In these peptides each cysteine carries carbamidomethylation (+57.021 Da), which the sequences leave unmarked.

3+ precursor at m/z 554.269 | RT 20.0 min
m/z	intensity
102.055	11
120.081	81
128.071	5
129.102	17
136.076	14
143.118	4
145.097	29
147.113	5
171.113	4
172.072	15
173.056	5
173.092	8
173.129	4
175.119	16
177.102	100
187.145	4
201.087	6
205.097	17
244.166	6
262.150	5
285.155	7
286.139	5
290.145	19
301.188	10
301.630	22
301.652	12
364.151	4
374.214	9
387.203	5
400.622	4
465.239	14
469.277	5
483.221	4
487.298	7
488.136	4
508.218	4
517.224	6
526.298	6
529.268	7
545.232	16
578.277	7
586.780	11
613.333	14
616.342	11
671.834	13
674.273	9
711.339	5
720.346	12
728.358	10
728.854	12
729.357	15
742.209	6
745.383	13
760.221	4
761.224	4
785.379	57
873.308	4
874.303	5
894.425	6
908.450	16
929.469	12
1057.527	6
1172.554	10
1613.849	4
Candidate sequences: unidentified
Observed mass: 1659.785 Da

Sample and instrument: The sample was sourced from Xenopus laevis. The proteins underwent trypsin digestion. Setup: Q Exactive HF-X, HCD.